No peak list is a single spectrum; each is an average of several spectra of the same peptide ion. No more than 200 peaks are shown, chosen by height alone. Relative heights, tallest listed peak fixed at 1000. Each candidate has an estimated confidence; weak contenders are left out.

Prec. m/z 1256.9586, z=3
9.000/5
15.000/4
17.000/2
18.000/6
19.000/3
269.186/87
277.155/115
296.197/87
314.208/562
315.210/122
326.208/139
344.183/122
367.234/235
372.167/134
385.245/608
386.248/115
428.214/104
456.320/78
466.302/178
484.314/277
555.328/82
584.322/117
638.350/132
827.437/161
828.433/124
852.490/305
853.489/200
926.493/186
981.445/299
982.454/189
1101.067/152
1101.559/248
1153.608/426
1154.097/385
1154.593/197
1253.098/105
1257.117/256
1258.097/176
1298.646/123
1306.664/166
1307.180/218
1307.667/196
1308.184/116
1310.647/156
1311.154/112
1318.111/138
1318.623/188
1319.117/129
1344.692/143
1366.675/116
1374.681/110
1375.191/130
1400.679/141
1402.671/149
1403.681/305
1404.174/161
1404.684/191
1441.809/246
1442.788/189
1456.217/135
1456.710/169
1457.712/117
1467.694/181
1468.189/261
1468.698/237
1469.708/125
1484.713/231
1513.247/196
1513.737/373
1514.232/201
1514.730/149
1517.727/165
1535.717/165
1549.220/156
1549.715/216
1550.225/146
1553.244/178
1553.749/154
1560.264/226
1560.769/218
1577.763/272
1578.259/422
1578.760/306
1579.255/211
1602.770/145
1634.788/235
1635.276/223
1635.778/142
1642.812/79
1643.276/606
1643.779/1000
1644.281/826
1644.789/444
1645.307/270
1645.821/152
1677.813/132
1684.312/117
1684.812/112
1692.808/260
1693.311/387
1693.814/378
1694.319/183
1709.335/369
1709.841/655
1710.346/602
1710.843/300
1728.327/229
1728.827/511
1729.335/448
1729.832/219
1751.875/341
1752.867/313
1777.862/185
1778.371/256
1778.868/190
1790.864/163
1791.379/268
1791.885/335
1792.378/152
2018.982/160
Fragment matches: [(1751.875, "y15"), (1153.608, "y20^2"), (1310.647, "y23^2 +QAD"), (1374.681, "y24^2 +Q"), (1456.217, "y25^2 +Y"), (1513.247, "y26^2 +N"), (1577.763, "y27^2 +E"), (1643.276, "y28^2 +M"), (1692.808, "y29^2 +V"), (1728.327, "y30^2 +A"), (1777.862, "y31^2 +V"), (314.208, "b3 +TLV"), (385.245, "b4 +A"), (484.314, "b5 +V"), (1306.664, "b23^2"), (1709.335, "b30^2"), (1790.864, "b31^2 +Y"), (1634.788, "y28-NH3^2"), (1684.312, "y29-NH3^2"), (296.197, "b3-H2O"), (367.234, "b4-H2O"), (466.302, "b5-H2O"), (456.320, "a5"), (277.155, "YI internal"), (315.210, "b3 iso1"), (386.248, "b4 iso1"), (1154.097, "y20^2 iso1"), (1154.593, "y20^2 iso2"), (1307.180, "b23^2 iso1"), (1307.667, "b23^2 iso2"), (1308.184, "b23^2 iso3"), (1311.154, "y23^2 iso1"), (1375.191, "y24^2 iso1"), (1456.710, "y25^2 iso1"), (1513.737, "y26^2 iso1"), (1514.232, "y26^2 iso2"), (1514.730, "y26^2 iso3"), (1578.259, "y27^2 iso1"), (1578.760, "y27^2 iso2"), (1579.255, "y27^2 iso3"), (1635.276, "y28-NH3^2 iso1"), (1635.778, "y28-NH3^2 iso2"), (1643.779, "y28^2 iso1"), (1644.281, "y28^2 iso2"), (1644.789, "y28^2 iso3"), (1684.812, "y29-NH3^2 iso1"), (1693.311, "y29^2 iso1"), (1693.814, "y29^2 iso2"), (1694.319, "y29^2 iso3"), (1709.841, "b30^2 iso1"), (1710.346, "b30^2 iso2"), (1710.843, "b30^2 iso3"), (1728.827, "y30^2 iso1"), (1729.335, "y30^2 iso2"), (1729.832, "y30^2 iso3"), (1752.867, "y15 iso1"), (1778.371, "y31^2 iso1"), (1778.868, "y31^2 iso2"), (1791.379, "b31^2 iso1"), (1791.885, "b31^2 iso2"), (1792.378, "b31^2 iso3")]
Best hit: TLVAVMENYQQADGRIEVPEVLRPYMN[Deamidated]GLEYIG, 0.90
Elemental formula: C167H262N42O53S2; Calculated monoisotopic mass: 3767.8539 Da; Share of listed intensity explained: 65%; Protein match: Serine--tRNA ligase (serS, P0A8L1); Location: 398-430; Stretches of unproven order: T1-L2, Q11-D13, G14-V18, P19-R23, P24-E30, I32-G33

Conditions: The sample derives from Escherichia coli. Fragmentation = HCD.